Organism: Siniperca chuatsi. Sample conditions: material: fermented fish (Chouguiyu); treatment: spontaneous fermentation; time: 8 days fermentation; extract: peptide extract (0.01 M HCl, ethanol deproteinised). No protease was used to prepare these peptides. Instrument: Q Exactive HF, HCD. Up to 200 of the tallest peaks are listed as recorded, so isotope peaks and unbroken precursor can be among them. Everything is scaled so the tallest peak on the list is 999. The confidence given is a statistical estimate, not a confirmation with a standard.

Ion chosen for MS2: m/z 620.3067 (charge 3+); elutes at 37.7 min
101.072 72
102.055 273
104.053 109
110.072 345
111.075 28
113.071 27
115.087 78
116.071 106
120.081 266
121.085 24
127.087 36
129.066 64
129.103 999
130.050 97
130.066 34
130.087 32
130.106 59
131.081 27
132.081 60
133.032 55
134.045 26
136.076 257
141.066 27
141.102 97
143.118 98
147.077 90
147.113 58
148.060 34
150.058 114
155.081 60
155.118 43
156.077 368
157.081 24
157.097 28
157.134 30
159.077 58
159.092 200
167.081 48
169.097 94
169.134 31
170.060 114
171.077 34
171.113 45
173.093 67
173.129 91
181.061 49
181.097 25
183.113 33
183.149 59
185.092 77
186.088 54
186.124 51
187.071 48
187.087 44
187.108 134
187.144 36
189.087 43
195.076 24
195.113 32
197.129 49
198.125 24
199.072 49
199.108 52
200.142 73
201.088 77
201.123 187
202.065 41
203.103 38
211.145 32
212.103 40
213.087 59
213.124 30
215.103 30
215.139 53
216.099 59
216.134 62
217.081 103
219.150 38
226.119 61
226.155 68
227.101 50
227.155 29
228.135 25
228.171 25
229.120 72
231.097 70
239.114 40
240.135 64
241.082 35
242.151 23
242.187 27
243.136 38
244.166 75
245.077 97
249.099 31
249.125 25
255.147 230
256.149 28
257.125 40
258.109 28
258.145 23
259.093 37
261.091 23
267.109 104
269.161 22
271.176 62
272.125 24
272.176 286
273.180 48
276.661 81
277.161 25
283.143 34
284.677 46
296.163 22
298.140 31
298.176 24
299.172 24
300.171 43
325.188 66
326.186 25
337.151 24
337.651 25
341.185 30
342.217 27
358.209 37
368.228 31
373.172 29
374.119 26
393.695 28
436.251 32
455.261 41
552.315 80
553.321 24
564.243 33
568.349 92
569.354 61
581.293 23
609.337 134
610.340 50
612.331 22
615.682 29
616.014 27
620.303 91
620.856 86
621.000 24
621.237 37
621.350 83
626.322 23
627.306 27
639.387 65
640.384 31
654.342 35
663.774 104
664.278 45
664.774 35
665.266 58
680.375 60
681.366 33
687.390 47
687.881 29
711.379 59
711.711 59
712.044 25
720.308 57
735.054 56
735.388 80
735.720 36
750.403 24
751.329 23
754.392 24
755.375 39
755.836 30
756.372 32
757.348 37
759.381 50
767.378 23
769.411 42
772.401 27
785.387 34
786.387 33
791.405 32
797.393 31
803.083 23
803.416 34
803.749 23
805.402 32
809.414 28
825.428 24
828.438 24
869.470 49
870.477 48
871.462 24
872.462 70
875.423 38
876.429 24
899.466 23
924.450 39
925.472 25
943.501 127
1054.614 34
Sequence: WISKQEYDEAGPSIVH
P(correct): 0.99
Modified residues: none
Monoisotopic mass: 1857.8897 Da
Error: +4.6 ppm
Backbone bonds with an ion: 11 of 15
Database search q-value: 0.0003
Measured neutral mass: 1857.898 Da
Fragment matches:
101.072 → immonium Q
102.055 → immonium E
110.072 → immonium H
111.075 → immonium H isotope
136.076 → immonium Y
156.077 → y1
157.081 → y1 isotope
159.092 → immonium W
226.119 → int AGP
228.135 → y4²⁺
255.147 → y2
256.149 → y2 isotope
258.109 → int EAG
272.176 → a2
273.180 → a2 isotope
276.661 → y5²⁺
277.161 → y5²⁺ isotope
296.163 → y6-H2O²⁺
298.176 → int PSI
300.171 → b2
368.228 → y3
455.261 → y4
552.315 → y5
553.321 → y5 isotope
609.337 → y6
610.340 → y6 isotope
620.303 → p³⁺
680.375 → y7
754.392 → b6-H2O
755.375 → b6-NH3
756.372 → b6-NH3 isotope
772.401 → b6
791.405 → y8-H2O
809.414 → y8
924.450 → y9